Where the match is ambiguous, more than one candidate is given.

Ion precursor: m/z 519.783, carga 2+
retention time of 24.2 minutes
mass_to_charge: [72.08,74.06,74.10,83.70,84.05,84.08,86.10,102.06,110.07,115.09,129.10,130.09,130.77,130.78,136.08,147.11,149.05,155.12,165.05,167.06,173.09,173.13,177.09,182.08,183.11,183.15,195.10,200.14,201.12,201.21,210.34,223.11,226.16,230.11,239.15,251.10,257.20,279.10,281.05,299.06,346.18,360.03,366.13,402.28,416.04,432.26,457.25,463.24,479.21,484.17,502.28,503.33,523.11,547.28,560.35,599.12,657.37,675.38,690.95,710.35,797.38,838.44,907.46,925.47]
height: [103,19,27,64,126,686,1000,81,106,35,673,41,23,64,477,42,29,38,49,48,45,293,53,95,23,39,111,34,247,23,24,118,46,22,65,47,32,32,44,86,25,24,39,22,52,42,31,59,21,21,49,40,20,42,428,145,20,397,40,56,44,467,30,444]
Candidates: {"ISYDGTVRK": "99%"}
PTMs: none; Molecular formula: C45H75N13O15; Calculated monoisotopic mass: 1037.5506 Da; Bond coverage: 7 of 8; Source protein: T cell receptor gamma variable 9 (TRGV9, Q99603); Residues the ladder does not order: V7-R8
Peak assignments: 147.11 -> y1, 402.28 -> y3, 503.33 -> y4, 560.35 -> y5, 675.38 -> y6, 838.44 -> y7, 925.47 -> y8, 463.24 -> y8++, 201.12 -> b2, 479.21 -> b4, 129.10 -> y1-H2O, 130.09 -> y1-NH3, 657.37 -> y6-H2O, 907.46 -> y8-H2O, 183.11 -> b2-H2O, 346.18 -> b3-H2O, 173.13 -> a2, 223.11 -> internal SY-CO, 251.10 -> internal SY, 279.10 -> internal YD, 366.13 -> internal SYD, 72.08 -> imm V, 74.06 -> imm T, 84.08 -> imm K-NH3, 86.10 -> imm L/I, 136.08 -> imm Y

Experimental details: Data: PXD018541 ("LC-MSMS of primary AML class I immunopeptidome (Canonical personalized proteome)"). Organism of origin: Homo sapiens. Conditions of this sample: material: leukemic blasts; clinical group: acute myeloid leukemia; extract: MHC class I peptides. Protease: none. Measured on Q Exactive HF.